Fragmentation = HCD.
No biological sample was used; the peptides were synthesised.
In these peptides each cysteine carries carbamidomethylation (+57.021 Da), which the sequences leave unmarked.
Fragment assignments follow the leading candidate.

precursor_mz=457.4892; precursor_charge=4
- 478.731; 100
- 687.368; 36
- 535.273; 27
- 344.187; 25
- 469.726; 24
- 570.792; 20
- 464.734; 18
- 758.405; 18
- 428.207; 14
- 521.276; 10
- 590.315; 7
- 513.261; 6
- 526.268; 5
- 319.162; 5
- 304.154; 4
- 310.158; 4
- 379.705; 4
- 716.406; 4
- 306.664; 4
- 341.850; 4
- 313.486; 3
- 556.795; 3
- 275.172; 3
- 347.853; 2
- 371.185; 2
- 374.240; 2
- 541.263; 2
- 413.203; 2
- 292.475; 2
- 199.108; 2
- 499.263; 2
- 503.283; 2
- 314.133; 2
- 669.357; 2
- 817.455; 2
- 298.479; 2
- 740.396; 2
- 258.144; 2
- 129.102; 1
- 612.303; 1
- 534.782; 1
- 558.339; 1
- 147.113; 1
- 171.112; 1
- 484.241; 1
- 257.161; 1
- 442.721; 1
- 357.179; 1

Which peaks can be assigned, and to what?
y1 147.113 | y2 275.172 | y3 374.240 | y4 503.283 | y5 590.315 | y6 687.368 | y6^2 344.187 | y7 758.405 | y7^2 379.705 | b5^2 306.664 | b6^2 371.185 | b7^2 428.207 | b8^2 478.731 | b9^2 535.273 | b10^2 570.792 | y1-H2O 129.102 | y2-H2O 257.161 | y2-NH3 258.144 | y6-H2O 669.357 | y7-H2O 740.396 | b8-H2O^2 469.726 | b9-H2O^2 526.268 | internal-PSE 314.133 | internal-EVQ 357.179 | internal-PSEV 413.203 | internal-PSEVQ 541.263

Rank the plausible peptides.
1. RRPSDENTIAPSEVQK (0.99)

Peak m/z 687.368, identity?
m/z: 687.368 | Ion: y6 | Description: the last 6 residues (PSEVQK), charge 1+

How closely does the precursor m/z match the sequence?
Calc. m/z 457.4893, error -0.3 ppm.

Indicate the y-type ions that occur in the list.
y1, y2, y3, y4, y5, y6 and y7.

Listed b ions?
b5, b6, b7, b8, b9 and b10.